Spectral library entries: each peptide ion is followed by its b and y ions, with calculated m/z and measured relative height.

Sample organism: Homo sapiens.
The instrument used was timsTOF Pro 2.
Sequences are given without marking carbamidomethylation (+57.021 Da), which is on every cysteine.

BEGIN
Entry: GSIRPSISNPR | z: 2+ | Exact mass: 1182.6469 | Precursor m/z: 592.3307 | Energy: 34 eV
        m/z (Th)    Intensity [%]              ion
         473.247               70               y4
         673.363              100               y6
         770.416               58               y7
         798.447               51               b8
         912.490               42               b9
        1009.543               48              b10
END

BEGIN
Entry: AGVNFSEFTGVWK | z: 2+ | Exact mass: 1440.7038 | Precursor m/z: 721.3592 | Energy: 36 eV
        m/z (Th)    Intensity [%]              ion
         228.134               15               b3
         333.192               64               y2
         342.177               17               b4
         432.261               19               y3
         489.246               24               b5
         489.282               46               y4
         576.278               18               b6
         590.330               59               y5
         705.320               13               b7
         737.398               56               y6
         852.389               11               b8
         866.441               31               y7
         953.473              100               y8
        1010.458               16              b10
        1100.541               38               y9
        1109.526                6              b11
        1214.584               20              y10
        1295.605               10              b12
END

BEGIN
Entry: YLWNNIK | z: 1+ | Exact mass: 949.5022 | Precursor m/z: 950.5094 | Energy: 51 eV
        m/z (Th)    Intensity [%]              ion
         374.240               47               y3
         488.283               63               y4
         674.362              100               y5
         691.320               55               b5
         787.446               38               y6
END

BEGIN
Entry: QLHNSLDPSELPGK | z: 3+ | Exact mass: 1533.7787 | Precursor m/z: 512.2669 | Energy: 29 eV
        m/z (Th)    Intensity [%]              ion
         290.646               17            b5^2+
         301.187              100               y3
         493.252               33               b4
         580.284               46               b5
         630.346               77               y6
         727.398               54               y7
         808.395               26               b7
         842.425               52               y8
END

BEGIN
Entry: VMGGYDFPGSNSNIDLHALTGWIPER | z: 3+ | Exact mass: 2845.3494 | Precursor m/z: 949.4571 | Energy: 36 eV
        m/z (Th)    Intensity [%]              ion
         288.138               16               b3
         345.159               25               b4
         623.249               64               b6
         646.859               80           y11^2+
         770.318               36               b7
         817.936              100           y14^2+
         867.371               40               b8
        1039.027               19           y19^2+
        1042.568               25               y9
        1112.561               33           y20^2+
        1167.036               33           b22^2+
        1251.606               78           y22^2+
        1308.628               97           y24^2+
        1554.653               27              b15
END

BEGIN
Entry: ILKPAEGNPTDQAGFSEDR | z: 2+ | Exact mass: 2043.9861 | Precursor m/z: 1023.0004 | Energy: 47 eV
        m/z (Th)    Intensity [%]              ion
         709.424               60               b7
         781.348               86               y7
         823.467               84               b8
        1222.533               57              y11
        1335.690              100              b13
        1393.598               51              y13
        1690.730               20              y16
END